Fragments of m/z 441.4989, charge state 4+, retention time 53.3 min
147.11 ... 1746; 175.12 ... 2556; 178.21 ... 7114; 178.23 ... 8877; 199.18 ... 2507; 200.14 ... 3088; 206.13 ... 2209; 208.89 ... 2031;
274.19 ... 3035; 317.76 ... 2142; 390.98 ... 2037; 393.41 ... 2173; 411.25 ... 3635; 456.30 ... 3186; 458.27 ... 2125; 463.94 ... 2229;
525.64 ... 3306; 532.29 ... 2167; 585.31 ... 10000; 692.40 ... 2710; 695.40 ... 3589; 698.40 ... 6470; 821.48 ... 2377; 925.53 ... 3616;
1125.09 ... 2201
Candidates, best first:
- MK(gg)LLTHNLLSSHVR (confidence 99%)
Mods: a diglycine remnant of ubiquitin on K2; Formula: C76H131N25O21S; Intensity explained: 43%; Bonds covered: 7 of 13; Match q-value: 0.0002; Neutral mass: 1761.966 Da; Order taken from the database: M1-K2, L3-H6, N7-L8
Peak assignments: y1 (175.12) | y3++ (206.13) | y2 (274.19) | y3 (411.25) | y12+++ (463.94) | y5 (585.31) | y12++ (695.40) | y6 (698.40) | y8 (925.53)

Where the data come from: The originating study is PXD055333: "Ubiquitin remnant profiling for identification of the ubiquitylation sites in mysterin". Sample origin: Homo sapiens. Conditions of this sample: strain: HEK293T; material: cells; genotype: mysterin RING finger and ATPase mutant (H4014N/K2426A/K2775A) overexpression; extract: K-ε-GG ubiquitin remnant peptide enrichment. Digestion protease: trypsin. Recorded with HCD fragmentation (instrument: Orbitrap Fusion Lumos).